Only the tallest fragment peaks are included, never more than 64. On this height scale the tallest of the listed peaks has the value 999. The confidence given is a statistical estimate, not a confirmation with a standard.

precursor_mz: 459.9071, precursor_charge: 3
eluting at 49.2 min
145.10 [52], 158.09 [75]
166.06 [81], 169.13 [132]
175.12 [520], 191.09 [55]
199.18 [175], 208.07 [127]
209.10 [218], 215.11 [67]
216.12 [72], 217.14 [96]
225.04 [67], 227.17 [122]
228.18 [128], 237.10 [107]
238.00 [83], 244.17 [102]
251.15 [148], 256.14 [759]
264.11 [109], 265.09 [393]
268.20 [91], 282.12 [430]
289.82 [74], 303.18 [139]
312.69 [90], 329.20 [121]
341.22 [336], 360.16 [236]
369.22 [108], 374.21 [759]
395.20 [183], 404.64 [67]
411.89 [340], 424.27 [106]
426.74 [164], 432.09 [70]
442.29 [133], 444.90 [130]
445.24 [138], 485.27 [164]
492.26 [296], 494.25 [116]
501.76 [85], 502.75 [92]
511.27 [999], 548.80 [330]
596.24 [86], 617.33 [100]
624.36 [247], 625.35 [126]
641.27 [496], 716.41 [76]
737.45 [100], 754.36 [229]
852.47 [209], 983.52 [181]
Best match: [Carbamidomethyl]-SHLMDLLHAQR (prob. 75%); alternatively SH[Carbamidomethyl]LMDLLHAQR (prob. 10%)
Too few site-determining ions to place the modification firmly.
Interpreted peaks (top candidate):
511.27	y4
256.14	y4^2
374.21	y3
175.12	y1
641.27	b5
282.12	b2
411.89	y10^3
548.80	y9^2
492.26	y8^2
624.36	y5
360.16	internal LMD
754.36	b6
209.10	internal HA
852.47	y7
395.20	b3
983.52	y8
199.18	internal LL-28
426.74	y7^2
251.15	internal HL
303.18	y2
227.17	internal LL
494.25	y4-17
264.11	b2-18
369.22	y6^2
737.45	y6
617.33	y10^2
502.75	b8^2
312.69	y5^2
158.09	y1-17

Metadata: The sample material stems from Arabidopsis thaliana. Cleavage enzyme: trypsin.